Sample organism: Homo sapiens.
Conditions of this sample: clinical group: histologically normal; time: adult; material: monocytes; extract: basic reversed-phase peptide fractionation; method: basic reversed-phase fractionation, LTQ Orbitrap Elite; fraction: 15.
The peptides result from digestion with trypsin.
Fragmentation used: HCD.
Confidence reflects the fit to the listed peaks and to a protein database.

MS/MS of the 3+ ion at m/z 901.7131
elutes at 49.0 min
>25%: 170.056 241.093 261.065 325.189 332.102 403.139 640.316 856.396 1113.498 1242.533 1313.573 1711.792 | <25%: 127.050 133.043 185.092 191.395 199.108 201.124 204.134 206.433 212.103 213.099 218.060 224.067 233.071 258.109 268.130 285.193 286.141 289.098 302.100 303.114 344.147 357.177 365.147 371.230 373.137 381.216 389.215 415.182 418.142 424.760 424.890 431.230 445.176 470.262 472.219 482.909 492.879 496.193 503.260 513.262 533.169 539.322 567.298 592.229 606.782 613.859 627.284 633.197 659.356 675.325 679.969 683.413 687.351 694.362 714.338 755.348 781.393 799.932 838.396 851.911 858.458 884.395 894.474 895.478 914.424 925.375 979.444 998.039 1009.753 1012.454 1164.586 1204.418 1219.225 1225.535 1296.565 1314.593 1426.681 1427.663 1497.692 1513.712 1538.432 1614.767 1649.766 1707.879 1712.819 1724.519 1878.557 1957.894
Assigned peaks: 389.215 is y_4, 503.260 is y_5 +N, 640.316 is y_6 +H, 755.348 is y_7 +D, 884.395 is y_8 +E, 1012.454 is y_9 +Q, 1113.498 is y_10 +T, 1242.533 is y_11 +E, 1313.573 is y_12 +A, 1426.681 is y_13 +L, 1513.712 is y_14 +S, 1614.767 is y_15 +T, 1711.792 is y_16 +P, 856.396 is y_16++, 1957.894 is y_18 +MD, 979.444 is y_18++, 261.065 is b_2 +[+43.0058]-GC[+57.0215], 332.102 is b_3 +A, 403.139 is b_4 +A, 633.197 is b_6 +DD, 1225.535 is y_11-NH3, 1296.565 is y_12-NH3, 233.071 is a_2, 199.108 is PT internal, 201.124 is SL internal, 258.109 is QE internal, 268.130 is PTS-H2O internal, 286.141 is PTS internal, 302.100 is ADD internal, 303.114 is C[+57.0215]AA internal, 344.147 is DDI internal, 373.137 is QED internal, 415.182 is ADDI internal, 418.142 is C[+57.0215]AAD internal, 445.176 is MDPT internal, 470.262 is PTSLA internal, 133.043 is immonium C(cam)
Peptide call: [+43.0058]-GC[+57.0215]AADDIMDPTSLAETQEDHNGGQK
ID confidence: 99%
Modifications: carbamylation on the N-terminus and carbamidomethylation on C2
Molecular formula: C106H167N33O46S2
Calculated mass: 2702.1184 Da
Precursor error: -0.4 ppm
Matched intensity: 55%
Source protein: Integrin beta-2 (ITGB2, P05107)
Location: 72-96
Organism: Homo sapiens
Measured neutral mass: 2702.117 Da